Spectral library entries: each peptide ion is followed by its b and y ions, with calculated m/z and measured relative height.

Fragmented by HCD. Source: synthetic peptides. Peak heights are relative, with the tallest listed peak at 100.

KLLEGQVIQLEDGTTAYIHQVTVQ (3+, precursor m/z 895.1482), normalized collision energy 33
147.076	100	y1
242.186	5	b2
246.145	19	y2
355.270	4	b3
441.276	16	b8++
484.313	5	b4
505.306	4	b9++
669.393	10	b6
711.378	9	y6
768.461	28	b7
813.441	10	b15++
881.545	16	b8
1009.604	15	b9
1055.563	5	b19++
1119.592	8	b20++
1122.688	6	b10
1159.611	6	y10
1260.658	6	y11

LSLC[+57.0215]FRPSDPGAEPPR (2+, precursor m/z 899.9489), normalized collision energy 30
175.119	3	y1
369.224	27	y3
498.267	1	y4
663.333	1	y12++
723.378	100	y7
777.408	3	b6
1022.490	5	y10
1076.519	85	b9
1301.631	1	b12
1430.673	11	b13

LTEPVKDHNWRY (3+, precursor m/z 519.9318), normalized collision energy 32
182.081	8	y1
215.139	12	b2
338.182	3	y2
388.185	3	y5++
445.699	2	y6++
509.746	20	y7++
524.262	5	y3
559.281	9	y8++
607.807	100	y9++
638.305	13	y4
672.328	14	y10++
722.852	33	y11++
775.363	20	y5
890.390	20	y6
1018.485	15	y7
1117.554	3	y8
1214.607	6	y9

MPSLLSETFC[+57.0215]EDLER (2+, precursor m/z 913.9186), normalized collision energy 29
175.119	14	y1
229.101	11	b2
316.133	21	b3
417.246	16	y3
429.217	23	b4
532.273	10	y4
542.301	19	b5
758.375	3	b7
821.346	15	y6
848.398	18	y14++
968.414	20	y7
1069.462	38	y8
1198.505	27	y9
1285.536	100	y10
1398.621	49	y11
1511.705	10	y12
1598.737	11	y13

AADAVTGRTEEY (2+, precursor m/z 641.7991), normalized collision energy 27
143.081	13	b2
182.081	11	y1
258.108	33	b3
311.124	3	y2
329.146	32	b4
428.214	13	b5
477.730	3	y8++
529.262	6	b6
551.262	3	b11++
697.315	2	y5
742.384	5	b8
754.337	30	y6
855.384	100	y7
954.453	34	y8
972.474	11	b10
1025.490	13	y9
1101.517	12	b11
1140.517	20	y10

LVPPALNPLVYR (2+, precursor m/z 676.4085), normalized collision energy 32
175.119	1	y1
213.160	1	b2
310.213	1	b3
338.182	1	y2
381.219	1	y6++
437.251	1	y3
437.761	1	y7++
473.279	1	y8++
521.806	14	y9++
550.335	1	y4
570.332	100	y10++
619.866	1	y11++
647.388	7	y5
705.429	1	b7
761.430	4	y6
802.482	1	b8
874.515	3	y7
945.552	4	y8
1042.604	10	y9
1139.657	5	y10

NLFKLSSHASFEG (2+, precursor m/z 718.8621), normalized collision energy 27
205.082	8	y2
228.134	69	b2
352.150	14	y3
375.203	48	b3
464.256	20	b8++
499.775	25	b9++
510.219	11	y5
543.291	49	b10++
605.299	35	y11++
616.382	16	b5
616.825	25	b11++
661.841	11	y12++
681.346	100	b12++
734.310	13	y7
821.342	15	y8
934.427	38	y9
998.542	16	b9
1062.521	48	y10
1085.574	16	b10
1209.590	49	y11